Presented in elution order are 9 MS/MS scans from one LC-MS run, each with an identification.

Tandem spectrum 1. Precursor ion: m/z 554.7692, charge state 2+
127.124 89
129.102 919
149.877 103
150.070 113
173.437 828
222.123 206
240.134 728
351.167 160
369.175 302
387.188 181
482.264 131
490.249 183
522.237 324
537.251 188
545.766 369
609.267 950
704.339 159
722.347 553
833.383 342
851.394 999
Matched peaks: 522.237 [y4], 609.267 [y5], 722.347 [y6], 851.394 [y7], 490.249 [y8^2+], 387.188 [b3], 129.102 [y1-H2O], 704.339 [y6-H2O], 833.383 [y7-H2O], 240.134 [b2-H2O], 369.175 [b3-H2O], 482.264 [b4-H2O], 545.766 [parent-H2O^2+]
Candidate: EKELSC(cam)QSK (0.99)
Formula: C44H77N13O18S; Mass error: +0.7 ppm; Share of listed intensity explained: 78%; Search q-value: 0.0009; Protein's organism: Mus musculus

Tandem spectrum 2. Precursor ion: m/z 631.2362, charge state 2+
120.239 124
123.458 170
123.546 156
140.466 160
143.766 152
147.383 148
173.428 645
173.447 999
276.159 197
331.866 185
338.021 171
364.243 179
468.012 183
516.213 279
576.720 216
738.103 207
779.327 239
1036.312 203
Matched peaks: 276.159 [y2], 779.327 [y6], 516.213 [y8^2+]
Candidate: DDHDEVDC(cam)EK (0.90)
Formula: C48H72N14O24S; Mass error: +1.1 ppm; Share of listed intensity explained: 16%; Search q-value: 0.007; Protein's organism: Mus musculus

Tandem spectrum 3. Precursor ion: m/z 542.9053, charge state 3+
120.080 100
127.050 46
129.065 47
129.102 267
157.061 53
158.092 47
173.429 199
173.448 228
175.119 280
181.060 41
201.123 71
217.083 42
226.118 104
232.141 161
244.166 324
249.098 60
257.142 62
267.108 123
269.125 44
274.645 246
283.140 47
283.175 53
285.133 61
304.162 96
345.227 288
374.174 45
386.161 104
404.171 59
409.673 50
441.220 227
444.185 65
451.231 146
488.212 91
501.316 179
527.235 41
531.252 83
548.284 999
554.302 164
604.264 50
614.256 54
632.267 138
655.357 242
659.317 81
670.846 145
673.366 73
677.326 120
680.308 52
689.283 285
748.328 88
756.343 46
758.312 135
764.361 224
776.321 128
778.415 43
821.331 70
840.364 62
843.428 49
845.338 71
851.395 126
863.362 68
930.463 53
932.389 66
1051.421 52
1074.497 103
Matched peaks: 175.119 [y1], 304.162 [y2], 451.231 [y3], 226.118 [y3^2+], 548.284 [y4], 274.645 [y4^2+], 677.326 [y5], 764.361 [y6], 851.395 [y7], 488.212 [b4], 632.267 [b6], 689.283 [b7], 776.321 [b8], 863.362 [b9], 158.092 [y1-NH3], 531.252 [y4-NH3], 659.317 [y5-H2O], 374.174 [y6-NH3^2+], 269.125 [b2-NH3], 614.256 [b6-H2O], 758.312 [b8-H2O], 845.338 [b9-H2O], 748.328 [a8], 217.083 [internal SE], 120.080 [immonium F]
Candidate: ERSDSGGSSSEPFER (0.99)
Formula: C64H99N21O29; Mass error: +1.4 ppm; Share of listed intensity explained: 48%; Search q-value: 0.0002; Protein's organism: Mus musculus

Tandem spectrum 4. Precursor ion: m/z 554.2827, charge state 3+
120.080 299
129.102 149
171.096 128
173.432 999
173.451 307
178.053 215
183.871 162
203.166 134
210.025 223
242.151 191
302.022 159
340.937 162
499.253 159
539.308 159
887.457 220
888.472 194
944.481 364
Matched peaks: 887.457 [y7], 944.481 [y8], 242.151 [b2], 499.253 [b4], 129.102 [y1-H2O], 120.080 [immonium F]
Candidate: IQQEFAGPTEHIYK (0.90)
Formula: C76H113N19O23; Mass error: +0.4 ppm; Share of listed intensity explained: 33%; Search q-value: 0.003; Protein's organism: Mus musculus

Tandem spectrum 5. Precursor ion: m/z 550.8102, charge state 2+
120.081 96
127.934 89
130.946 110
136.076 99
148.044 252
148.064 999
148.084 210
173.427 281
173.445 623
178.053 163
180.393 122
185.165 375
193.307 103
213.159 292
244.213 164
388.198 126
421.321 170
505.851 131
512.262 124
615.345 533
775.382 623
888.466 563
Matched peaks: 615.345 [y7], 775.382 [y8], 388.198 [y8^2+], 888.466 [y9], 213.159 [b2], 185.165 [a2]
Candidate: VLLC(cam)GPLGSGK (0.90)
Formula: C48H85N13O14S; Mass error: -0.1 ppm; Share of listed intensity explained: 40%; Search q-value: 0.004; Protein's organism: Mus musculus

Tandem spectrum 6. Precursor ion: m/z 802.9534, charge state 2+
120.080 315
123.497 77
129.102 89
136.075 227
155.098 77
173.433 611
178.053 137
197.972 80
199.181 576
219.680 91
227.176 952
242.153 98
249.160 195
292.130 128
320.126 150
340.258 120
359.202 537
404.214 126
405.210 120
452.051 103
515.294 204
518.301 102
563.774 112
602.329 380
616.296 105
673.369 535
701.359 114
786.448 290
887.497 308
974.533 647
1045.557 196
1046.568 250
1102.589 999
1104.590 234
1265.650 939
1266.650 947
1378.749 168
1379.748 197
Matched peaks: 1378.749 [y11], 227.176 [b2], 887.497 [b7], 974.533 [b8], 1104.590 [y9-H2O], 199.181 [a2], 1379.748 [y11 isotope]
Candidate: ILKQIC(cam)MSIQRSK (0.90)
Formula: C68H125N21O19S2; Mass error: +1.3 ppm; Share of listed intensity explained: 27%; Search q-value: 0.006; Protein's organism: Mus musculus

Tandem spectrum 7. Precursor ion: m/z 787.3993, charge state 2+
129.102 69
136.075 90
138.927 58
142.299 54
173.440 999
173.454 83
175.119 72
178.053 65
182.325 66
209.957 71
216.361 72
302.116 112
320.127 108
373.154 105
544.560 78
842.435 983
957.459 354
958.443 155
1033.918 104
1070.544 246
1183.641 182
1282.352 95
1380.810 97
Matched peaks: 175.119 [y1], 842.435 [y7], 957.459 [y8], 1070.544 [y9], 320.127 [b3], 302.116 [b3-H2O], 373.154 [b4-H2O]
Candidate: SMTALLDPAQIEER (0.90)
Formula: C66H112N18O24S; Mass error: +1.5 ppm; Share of listed intensity explained: 46%; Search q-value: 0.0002; Protein's organism: Mus musculus

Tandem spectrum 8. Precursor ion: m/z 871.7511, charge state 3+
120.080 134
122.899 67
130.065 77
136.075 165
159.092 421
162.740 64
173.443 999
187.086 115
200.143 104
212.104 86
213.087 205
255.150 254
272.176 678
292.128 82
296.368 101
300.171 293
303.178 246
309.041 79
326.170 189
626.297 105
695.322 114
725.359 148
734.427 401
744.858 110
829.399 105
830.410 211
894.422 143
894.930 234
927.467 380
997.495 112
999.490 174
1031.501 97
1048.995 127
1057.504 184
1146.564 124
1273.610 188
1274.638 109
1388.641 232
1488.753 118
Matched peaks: 734.427 [y6], 1031.501 [y8], 1273.610 [y11], 1388.641 [y12], 894.422 [y15^2+], 300.171 [b2], 695.322 [b6-H2O], 272.176 [a2], 326.170 [internal PDI], 725.359 [internal PDIWNV], 120.080 [immonium F], 159.092 [immonium W], 894.930 [y15^2+ isotope]
Candidate: WLSNPDIWNVDGANC(cam)HPMFVLK (0.90)
Formula: C119H173N31O32S2; Mass error: +0.4 ppm; Share of listed intensity explained: 42%; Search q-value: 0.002; Protein's organism: Mus musculus

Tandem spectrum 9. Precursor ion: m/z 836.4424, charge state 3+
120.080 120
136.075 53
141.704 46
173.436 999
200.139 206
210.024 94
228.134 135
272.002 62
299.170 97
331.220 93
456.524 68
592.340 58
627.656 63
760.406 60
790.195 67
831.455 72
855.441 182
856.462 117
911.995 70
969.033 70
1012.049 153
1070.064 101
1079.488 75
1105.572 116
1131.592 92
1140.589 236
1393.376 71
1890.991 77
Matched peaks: 331.220 [y2], 855.441 [y15^2+], 911.995 [y16^2+], 1012.049 [y18^2+], 1140.589 [y21^2+], 228.134 [b2], 299.170 [b3], 1131.592 [y21-H2O^2+], 200.139 [a2]
Candidate: NLAADSLLPTLLEQAAPEDVDRR (0.90)
Formula: C107H179N31O38; Mass error: +1.1 ppm; Share of listed intensity explained: 35%; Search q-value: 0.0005

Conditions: Biological source: Mus musculus. Peptides were produced with trypsin as the protease. Fragmentation | HCD.